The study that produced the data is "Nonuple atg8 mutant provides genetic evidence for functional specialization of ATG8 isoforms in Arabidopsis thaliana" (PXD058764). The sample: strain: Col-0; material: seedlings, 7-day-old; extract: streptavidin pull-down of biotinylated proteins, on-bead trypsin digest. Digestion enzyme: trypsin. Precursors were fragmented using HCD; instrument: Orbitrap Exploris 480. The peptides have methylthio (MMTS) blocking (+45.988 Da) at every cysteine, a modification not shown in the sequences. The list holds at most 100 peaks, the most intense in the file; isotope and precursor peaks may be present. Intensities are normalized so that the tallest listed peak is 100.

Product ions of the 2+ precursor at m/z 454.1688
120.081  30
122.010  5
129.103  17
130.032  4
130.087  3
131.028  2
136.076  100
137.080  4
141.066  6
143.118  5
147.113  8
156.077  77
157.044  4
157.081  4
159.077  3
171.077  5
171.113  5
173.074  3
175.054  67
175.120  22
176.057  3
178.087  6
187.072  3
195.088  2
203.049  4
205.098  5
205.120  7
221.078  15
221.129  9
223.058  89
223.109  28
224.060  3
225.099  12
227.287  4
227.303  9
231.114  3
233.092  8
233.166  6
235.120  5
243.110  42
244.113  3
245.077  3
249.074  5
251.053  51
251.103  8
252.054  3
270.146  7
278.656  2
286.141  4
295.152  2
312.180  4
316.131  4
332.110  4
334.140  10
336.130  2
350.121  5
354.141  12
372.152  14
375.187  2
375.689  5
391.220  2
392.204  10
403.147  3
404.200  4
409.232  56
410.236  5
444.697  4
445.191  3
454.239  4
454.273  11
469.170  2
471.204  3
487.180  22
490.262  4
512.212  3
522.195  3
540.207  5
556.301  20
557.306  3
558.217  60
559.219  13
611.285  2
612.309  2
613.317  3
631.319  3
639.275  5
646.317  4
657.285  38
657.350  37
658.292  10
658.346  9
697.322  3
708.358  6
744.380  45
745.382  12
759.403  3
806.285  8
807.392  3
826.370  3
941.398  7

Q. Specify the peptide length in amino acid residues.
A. Length: 8 residues.

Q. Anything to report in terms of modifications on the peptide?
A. No, none to report.

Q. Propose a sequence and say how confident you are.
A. TCVADESH
Conf.: firm, 99%
Not ruled out: none

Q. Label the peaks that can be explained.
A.
156.077	y1
243.110	y2
372.152	y3
487.180	y4
558.217	y5
657.285	y6
806.285	y7
251.053	b2
350.121	b3
225.099	y2-H2O
354.141	y3-H2O
469.170	y4-H2O
540.207	y5-H2O
639.275	y6-H2O
332.110	b3-H2O
403.147	b4-H2O
223.058	a2
286.141	internal-VAD
157.081	y1+i
224.060	a2+i
244.113	y2+i
252.054	b2+i
559.219	y5+i
658.292	y6+i